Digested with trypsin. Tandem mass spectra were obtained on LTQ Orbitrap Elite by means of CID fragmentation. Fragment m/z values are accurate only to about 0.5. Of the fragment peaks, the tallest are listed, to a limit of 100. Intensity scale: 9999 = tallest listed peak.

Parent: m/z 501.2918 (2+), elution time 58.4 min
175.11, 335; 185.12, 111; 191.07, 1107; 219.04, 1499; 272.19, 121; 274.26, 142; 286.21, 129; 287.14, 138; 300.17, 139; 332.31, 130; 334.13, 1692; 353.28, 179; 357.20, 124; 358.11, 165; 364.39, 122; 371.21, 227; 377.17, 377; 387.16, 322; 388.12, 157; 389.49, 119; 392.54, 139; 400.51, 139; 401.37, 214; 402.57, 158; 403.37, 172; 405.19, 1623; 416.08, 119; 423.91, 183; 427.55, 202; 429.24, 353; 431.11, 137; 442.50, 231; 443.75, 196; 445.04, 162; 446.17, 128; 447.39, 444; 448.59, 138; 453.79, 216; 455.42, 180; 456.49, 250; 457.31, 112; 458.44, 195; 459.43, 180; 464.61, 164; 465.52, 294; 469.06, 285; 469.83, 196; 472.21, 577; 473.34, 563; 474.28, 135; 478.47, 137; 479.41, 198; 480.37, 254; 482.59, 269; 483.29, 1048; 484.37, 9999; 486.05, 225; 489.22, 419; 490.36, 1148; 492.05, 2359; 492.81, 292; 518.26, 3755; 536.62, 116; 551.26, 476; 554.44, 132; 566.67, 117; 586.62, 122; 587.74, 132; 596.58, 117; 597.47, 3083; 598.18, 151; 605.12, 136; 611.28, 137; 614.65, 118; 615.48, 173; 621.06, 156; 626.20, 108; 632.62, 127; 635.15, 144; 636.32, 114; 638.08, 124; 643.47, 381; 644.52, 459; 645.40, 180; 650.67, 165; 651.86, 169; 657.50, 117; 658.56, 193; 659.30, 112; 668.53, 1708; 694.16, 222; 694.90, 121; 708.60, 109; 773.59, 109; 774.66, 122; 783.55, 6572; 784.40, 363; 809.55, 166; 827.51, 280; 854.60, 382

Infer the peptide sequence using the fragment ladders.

Neutral precursor mass: 1000.569 Da, from m/z 501.2918 at charge 2+.

y ions in order from the C-terminus, measured from water plus a proton (19.018):
y1 175.11: +156.09 = R
y ion 484.37: +309.26 = a stretch of undetermined residues
y ion 597.47: +113.10 = L/I
y ion 668.53: +71.06 = A
y ion 783.55: +115.02 = D
y ion 854.60: +71.05 = A
From the last y ion up to MH+: 146.98 = F

b series read N-terminus first; origin at a proton (1.007):
b2 219.04: +218.03 = a gap that may be A + F, or A + M(+15.99), or C + D, or M + S (this step gives no order)
b3 334.13: +115.09 = D
b4 405.19: +71.06 = A
b5 518.26: +113.07 = L/I
b ion 827.51: +309.25 = a stretch of undetermined residues
Step from the last b ion to MH+ less water: 156.06 = R

Combined: FADAL{309.25}R. These steps give only the mass of each gap. Read L as L or I.

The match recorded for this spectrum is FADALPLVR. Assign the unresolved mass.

- PLV: calculated 309.205, observed 309.25
Peptide mass: 1000.571 Da (calculated).

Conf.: secure
Annotated peaks:
m/z 175.11: y1
m/z 484.37: y4
m/z 597.47: y5
m/z 668.53: y6
m/z 783.55: y7
m/z 854.60: y8
m/z 219.04: b2
m/z 334.13: b3
m/z 405.19: b4
m/z 518.26: b5
m/z 827.51: b8
m/z 191.07: a2
m/z 377.17: a4
m/z 490.36: a5
m/z 492.05: prec-H2O^2
m/z 784.40: y7 M+1